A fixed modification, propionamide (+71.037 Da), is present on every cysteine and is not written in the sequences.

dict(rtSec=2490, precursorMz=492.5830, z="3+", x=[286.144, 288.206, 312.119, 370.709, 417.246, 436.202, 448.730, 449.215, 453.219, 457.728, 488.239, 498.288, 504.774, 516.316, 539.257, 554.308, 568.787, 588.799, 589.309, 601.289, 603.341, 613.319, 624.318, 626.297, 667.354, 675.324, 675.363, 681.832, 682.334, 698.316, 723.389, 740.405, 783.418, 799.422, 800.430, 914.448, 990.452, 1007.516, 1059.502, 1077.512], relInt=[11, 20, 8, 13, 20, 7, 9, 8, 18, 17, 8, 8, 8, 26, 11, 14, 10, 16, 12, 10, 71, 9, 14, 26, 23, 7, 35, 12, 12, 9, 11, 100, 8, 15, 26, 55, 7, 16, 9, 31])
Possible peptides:
  IDAVYCHSVELR (confidence 99%)
Modifications: only the fixed ones
Monoisotopic mass: 1474.7238 Da
Precursor mass error: +2.2 ppm
Share of listed intensity explained: 61%
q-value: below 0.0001
Protein match: Neurofibromin (NF1, P21359)
Protein positions: 429-440
Measured neutral mass: 1474.727 Da
Order taken from the database: L11-R12
Fragment ions:
288.206  y2
370.709  y6++
417.246  y3
448.730  y7-H2O++
449.215  y7-NH3++
457.728  y7++
516.316  y4
539.257  y8++
588.799  y9++
603.341  y5
624.318  y10++
681.832  y11++
682.334  y11++ 13C
723.389  y6-NH3
740.405  y6
914.448  y7
1059.502  b9
1077.512  y8

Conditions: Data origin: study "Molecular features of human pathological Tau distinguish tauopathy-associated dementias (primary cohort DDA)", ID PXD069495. The biological material was derived from Homo sapiens. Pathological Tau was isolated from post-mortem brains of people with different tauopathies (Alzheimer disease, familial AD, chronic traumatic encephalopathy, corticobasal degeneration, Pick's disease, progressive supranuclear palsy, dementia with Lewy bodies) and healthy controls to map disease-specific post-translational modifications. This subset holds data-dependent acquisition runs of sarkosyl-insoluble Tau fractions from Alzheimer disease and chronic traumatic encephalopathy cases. Recorded for this sample: material: cerebral cortex; clinical group: chronic traumatic encephalopathy; extract: sarkosyl-insoluble fraction. Proteins were subjected to digestion with trypsin. The experiment used timsTOF Pro as its mass spectrometer.